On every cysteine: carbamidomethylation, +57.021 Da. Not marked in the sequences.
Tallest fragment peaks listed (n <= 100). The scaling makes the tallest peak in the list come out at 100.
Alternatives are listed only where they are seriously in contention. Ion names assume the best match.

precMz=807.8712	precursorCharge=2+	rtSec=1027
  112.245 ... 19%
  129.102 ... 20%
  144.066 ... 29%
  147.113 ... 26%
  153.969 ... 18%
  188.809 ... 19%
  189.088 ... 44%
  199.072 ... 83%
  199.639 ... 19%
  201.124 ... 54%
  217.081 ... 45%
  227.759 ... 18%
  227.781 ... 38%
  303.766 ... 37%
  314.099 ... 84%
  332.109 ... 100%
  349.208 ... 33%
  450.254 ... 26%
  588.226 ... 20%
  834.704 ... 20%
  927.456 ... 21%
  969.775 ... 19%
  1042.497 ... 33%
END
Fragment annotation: b3 332.109; b3-H2O 314.099; b2-H2O 199.072; b2 217.081; a2 189.088; y10 1042.497; y3 349.208; y1 147.113; y4 450.254; y9 927.456; y1-H2O 129.102
Candidate: DTDIQDTSTSTTTTK 99%
Formula: C63H107N17O32; Calculated mass: 1613.7268 Da; Intensity explained: 62%; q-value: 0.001; Observed mass: 1613.728 Da; Stretches of unproven order: D1-T2, I4-Q5, T7-T11

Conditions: Origin (species): Drosophila melanogaster. Experimental condition: extract: affinity pull-down. Digestion was done with trypsin. Spectra were recorded on Q Exactive using HCD fragmentation.